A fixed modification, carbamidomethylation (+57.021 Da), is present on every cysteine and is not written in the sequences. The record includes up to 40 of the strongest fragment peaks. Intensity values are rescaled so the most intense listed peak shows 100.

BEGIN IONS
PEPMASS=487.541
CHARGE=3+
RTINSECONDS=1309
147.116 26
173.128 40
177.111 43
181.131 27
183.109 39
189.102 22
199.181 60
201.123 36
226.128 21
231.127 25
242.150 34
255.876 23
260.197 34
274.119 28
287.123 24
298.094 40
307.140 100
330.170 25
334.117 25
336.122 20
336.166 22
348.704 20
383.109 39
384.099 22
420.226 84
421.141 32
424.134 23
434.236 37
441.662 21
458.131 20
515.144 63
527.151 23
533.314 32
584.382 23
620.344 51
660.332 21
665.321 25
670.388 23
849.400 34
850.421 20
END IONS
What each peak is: y1 +K at 147.116, y2 +C at 307.140, y3 +I at 420.226, y4 +L at 533.314, y5 +S at 620.344, y8 +GGD at 849.400, b2 +CH at 298.094, b3 +C at 458.131, b4 +G at 515.144, b8^2 at 421.141
Call: CHCGPGGDSLICK
Confidence: very high, 99%
Alternative assignments: -
Mods: only the fixed ones; Formula: C57H93N19O20S3; Theoretical neutral mass: 1459.6006 Da; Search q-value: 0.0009; Order not fixed by the main ion series: C1-H2, G6-D8

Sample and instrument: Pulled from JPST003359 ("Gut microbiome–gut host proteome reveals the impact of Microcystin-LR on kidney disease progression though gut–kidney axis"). Recorded for this sample: treatment: no microcystin-LR. Digestion protease: trypsin.